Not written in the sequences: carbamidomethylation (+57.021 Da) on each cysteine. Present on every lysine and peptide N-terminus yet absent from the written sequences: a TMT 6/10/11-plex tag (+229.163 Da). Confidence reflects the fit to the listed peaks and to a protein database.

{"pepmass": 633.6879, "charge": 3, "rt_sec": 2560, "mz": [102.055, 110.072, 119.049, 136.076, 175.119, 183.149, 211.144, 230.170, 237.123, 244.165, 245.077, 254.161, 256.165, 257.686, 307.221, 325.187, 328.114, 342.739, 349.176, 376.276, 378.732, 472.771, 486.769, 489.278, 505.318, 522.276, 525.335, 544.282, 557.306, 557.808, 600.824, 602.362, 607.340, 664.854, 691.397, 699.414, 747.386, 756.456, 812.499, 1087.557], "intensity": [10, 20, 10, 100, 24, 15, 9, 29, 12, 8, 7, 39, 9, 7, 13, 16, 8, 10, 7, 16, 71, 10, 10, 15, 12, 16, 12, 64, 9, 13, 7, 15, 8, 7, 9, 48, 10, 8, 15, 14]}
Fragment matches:
Imm-E	102.055
y1	175.119
internal LP-CO	183.149
internal LP	211.144
tag ion	230.170
internal ED	245.077
internal GVV	256.165
internal PLN	325.187
b5 2+	378.732
b7 2+	486.769
y4	489.278
b3-NH3	525.335
b8 2+	544.282
b9 2+	600.824
y5	602.362
y6	699.414
b5	756.456
y7	812.499
b8	1087.557
Best hit: RGVVDSEDLPLNISR, likely, 80% / RGVVDSEDIPLNLSR, unlikely, 20%
Mass alone cannot separate the I and L versions.
Neutral mass: 1898.042 Da

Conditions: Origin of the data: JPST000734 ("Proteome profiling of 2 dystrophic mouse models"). The sample was obtained from Mus musculus. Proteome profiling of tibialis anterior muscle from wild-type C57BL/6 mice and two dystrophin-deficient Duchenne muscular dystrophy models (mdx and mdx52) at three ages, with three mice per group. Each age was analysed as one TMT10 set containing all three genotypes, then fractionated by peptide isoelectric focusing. Recorded for this sample: strain: C57BL/6 background; material: tibialis anterior muscle; health: mixed: healthy and Duchenne muscular dystrophy models; multiplexed genotypes: wild type, mdx, mdx52 (3 mice each); fraction: IEF fraction 59. Proteins were subjected to digestion with trypsin. Spectra were acquired by HCD fragmentation; the instrument was Q Exactive.